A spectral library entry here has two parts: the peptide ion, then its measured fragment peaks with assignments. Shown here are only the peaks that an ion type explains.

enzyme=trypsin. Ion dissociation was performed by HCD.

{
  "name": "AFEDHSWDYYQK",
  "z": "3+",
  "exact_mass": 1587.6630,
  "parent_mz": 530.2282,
  "ms2": [[110.070, 8, "imm(H)"], [120.080, 73, "imm(F)"], [129.101, 26, "y1-H2O"], [130.086, 10, "y1-NH3"], [136.075, 28, "imm(Y)"], [147.112, 20, "y1"], [191.117, 100, "a2"], [219.111, 17, "b2"], [225.100, 7, "internal HS"], [257.160, 7, "y2-H2O"], [258.144, 18, "y2-NH3"], [275.173, 11, "y2"], [382.138, 15, "internal EDH"], [438.234, 17, "y3"], [554.750, 8, "y8-H2O^2"], [555.233, 6, "y8-NH3^2"], [563.753, 25, "y8^2"], [601.300, 24, "y4"], [621.263, 8, "y9^2"], [676.783, 38, "y10-H2O^2"], [685.788, 38, "y10^2"], [716.324, 15, "y5"], [750.812, 8, "y11-NH3^2"], [759.318, 23, "y11^2"], [759.822, 38, "y11^2 M+1"], [902.418, 17, "y6"], [989.435, 34, "y7"]]
}
Confidence: 99%

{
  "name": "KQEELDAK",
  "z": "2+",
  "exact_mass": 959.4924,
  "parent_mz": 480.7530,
  "ms2": [[84.080, 62, "imm(K-NH3)"], [86.096, 7, "imm(L/I)"], [101.107, 8, "a1"], [129.102, 100, "y1-H2O"], [130.085, 17, "y1-NH3"], [147.112, 48, "y1"], [200.139, 18, "y2-H2O"], [201.123, 7, "y2-NH3"], [218.149, 90, "y2"], [239.150, 7, "b2-H2O"], [240.134, 20, "b2-NH3"], [257.159, 10, "b2"], [333.177, 11, "y3"], [446.263, 7, "y4"], [472.243, 27, "precursor-NH3^2"], [575.296, 8, "y5"], [686.330, 7, "y6-H2O"], [704.347, 27, "y6"], [725.341, 6, "b6-H2O"], [726.330, 10, "b6-NH3"], [743.357, 31, "b6"], [814.393, 12, "b7"], [815.382, 22, "y7-NH3"], [832.404, 23, "y7"]]
}
Confidence: 99%

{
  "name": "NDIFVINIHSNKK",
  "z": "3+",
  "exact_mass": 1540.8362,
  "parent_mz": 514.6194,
  "ms2": [[110.071, 22, "imm(H)"], [120.080, 42, "imm(F)"], [129.102, 43, "y1-H2O"], [147.112, 41, "y1"], [202.082, 35, "a2"], [230.077, 73, "b2"], [343.162, 43, "b3"], [476.281, 24, "y4"], [477.279, 58, "y8^2"], [526.815, 39, "y9^2"], [600.350, 100, "y10^2"], [613.343, 37, "y5"], [840.464, 42, "y7"], [911.486, 18, "b8-H2O"], [953.552, 67, "y8"], [1052.620, 31, "y9"]]
}
Confidence: 99%